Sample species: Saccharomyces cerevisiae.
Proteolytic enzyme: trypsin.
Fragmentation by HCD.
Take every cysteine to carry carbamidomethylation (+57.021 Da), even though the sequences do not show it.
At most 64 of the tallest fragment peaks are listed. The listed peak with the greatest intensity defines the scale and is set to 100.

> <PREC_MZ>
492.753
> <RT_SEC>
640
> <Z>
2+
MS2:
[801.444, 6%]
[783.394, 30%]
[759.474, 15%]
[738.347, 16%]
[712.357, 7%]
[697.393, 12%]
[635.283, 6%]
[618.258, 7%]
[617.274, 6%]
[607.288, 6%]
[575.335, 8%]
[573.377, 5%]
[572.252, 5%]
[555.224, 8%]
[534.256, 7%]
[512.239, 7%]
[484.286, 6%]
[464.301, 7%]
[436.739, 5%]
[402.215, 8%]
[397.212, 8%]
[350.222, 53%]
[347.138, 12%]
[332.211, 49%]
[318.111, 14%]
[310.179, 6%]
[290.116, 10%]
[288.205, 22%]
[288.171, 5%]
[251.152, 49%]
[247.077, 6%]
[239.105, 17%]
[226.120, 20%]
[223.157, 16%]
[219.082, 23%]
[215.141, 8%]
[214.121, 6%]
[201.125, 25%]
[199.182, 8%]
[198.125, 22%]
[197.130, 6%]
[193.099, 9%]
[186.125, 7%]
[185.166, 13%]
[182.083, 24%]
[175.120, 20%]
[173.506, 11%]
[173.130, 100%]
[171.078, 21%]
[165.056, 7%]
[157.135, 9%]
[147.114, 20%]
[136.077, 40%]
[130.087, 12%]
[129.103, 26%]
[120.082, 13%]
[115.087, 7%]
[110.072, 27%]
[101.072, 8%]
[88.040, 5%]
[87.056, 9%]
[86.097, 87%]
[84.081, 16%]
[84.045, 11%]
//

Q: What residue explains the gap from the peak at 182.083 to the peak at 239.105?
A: The residue matching the gap of 57.022 is glycine (G), residue mass 57.021.

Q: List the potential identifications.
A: HLVPQGNGY
Estimated probability: 98%

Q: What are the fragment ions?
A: 182.083 y1 | 239.105 y2 | 635.283 y6 | 251.152 b2 | 350.222 b3 | 575.335 b5 | 288.171 b5^2 | 402.215 b8^2 | 618.258 y6-17 | 332.211 b3-18 | 223.157 a2 | 84.045 Imm-Q-17 | 86.097 Imm-L/I | 87.056 Imm-N | 101.072 Imm-Q | 110.072 Imm-H | 136.077 Imm-Y

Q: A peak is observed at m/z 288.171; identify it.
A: m/z 288.171 is labelled b5^2, which refers to the first 5 residues (HLVPQ), charge 2+.

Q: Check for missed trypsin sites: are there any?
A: The peptide contains none.

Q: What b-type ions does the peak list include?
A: b2, b3, b5 and b8.